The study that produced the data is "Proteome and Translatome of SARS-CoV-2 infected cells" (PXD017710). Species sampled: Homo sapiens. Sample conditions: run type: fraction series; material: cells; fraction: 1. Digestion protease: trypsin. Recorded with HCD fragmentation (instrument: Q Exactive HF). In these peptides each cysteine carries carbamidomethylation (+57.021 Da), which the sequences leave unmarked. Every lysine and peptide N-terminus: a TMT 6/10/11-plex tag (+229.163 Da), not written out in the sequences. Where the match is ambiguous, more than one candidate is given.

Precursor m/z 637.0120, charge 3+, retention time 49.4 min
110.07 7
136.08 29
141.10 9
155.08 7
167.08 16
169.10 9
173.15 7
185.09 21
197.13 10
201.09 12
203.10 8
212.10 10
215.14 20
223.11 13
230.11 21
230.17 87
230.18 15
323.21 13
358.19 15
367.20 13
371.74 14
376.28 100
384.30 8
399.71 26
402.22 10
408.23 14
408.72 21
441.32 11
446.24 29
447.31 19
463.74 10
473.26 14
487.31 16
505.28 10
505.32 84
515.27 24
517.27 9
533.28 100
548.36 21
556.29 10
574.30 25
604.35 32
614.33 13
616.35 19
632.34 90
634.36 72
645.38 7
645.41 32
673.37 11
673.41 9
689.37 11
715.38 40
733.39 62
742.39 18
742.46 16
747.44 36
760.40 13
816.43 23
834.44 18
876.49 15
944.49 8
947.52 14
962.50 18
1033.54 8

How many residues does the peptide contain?
Length: 13 residues.

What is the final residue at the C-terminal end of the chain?
K, that is, lysine.

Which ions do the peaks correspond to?
ion	m/z
y1 +K	376.28
y2 +E	505.32
y3 +E	634.36
y4 +L	747.44
y5 +E	876.49
y6 +A	947.52
b2 +SE	446.24
b3 +S	533.28
b4 +V	632.34
b5 +T	733.39
b6 +T	834.44
b7 +Q	962.50
b8 +A	1033.54
y2-H2O	487.31
y3-H2O	616.35
b3-H2O	515.27
b4-H2O	614.33
b5-H2O	715.38
b6-H2O	816.43
b7-H2O	944.49
a3	505.28
a4	604.35
TT-H2O internal	185.09
AE internal	201.09
TT internal	203.10
TQ-H2O internal	212.10
TQ internal	230.11
tag ion	230.17

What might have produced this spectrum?
SESVTTQAELEEK [firm, 99%]
Probable co-eluting peptide: GDATVSYEDPPTAK, charge 3, m/z 637.00; its peaks: b2 402.22, y2 447.31, b3 473.26, y3 548.36, b4 574.30, y4 645.41, b5 673.37, y5 742.46, b6 760.40